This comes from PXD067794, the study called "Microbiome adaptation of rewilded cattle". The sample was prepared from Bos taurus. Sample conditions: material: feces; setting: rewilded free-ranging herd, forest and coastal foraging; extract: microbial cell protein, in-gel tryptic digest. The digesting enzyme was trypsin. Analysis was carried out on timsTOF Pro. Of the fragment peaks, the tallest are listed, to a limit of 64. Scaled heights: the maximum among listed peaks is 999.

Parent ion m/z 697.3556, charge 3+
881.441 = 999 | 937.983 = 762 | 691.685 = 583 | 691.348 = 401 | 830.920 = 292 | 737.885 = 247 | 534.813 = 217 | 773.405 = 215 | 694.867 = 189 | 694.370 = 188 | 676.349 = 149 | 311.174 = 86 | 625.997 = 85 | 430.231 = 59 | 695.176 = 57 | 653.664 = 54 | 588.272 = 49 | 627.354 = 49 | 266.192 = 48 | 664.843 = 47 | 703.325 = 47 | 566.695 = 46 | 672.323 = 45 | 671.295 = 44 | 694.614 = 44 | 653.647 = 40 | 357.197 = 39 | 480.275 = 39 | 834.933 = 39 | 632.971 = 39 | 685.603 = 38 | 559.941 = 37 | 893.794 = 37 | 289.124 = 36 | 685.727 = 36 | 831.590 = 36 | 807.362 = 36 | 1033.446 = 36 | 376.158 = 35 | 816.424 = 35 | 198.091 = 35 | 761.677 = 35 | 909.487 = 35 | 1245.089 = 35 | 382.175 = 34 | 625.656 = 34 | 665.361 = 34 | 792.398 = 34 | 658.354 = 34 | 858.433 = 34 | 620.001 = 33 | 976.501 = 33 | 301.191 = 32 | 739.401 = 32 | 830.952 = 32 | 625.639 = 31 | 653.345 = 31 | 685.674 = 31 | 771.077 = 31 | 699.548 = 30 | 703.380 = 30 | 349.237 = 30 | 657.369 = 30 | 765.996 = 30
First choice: (+57.02)-GTITDASGFDPLRDAEVLR (prob. 0.35)
Precursor neutral mass: 2089.045 Da
Peaks accounted for: 311.174 -> b3-H2O | 430.231 -> b4 | 534.813 -> y9(2+) | 625.656 -> y17(3+) | 691.348 -> p-H2O(3+) | 691.685 -> p-NH3(3+) | 694.370 -> y12(2+) | 694.867 -> y12(2+) iso1 | 703.325 -> b7 | 737.885 -> y13(2+) | 773.405 -> y14(2+) | 830.920 -> y15(2+) | 881.441 -> y16(2+) | 937.983 -> y17(2+)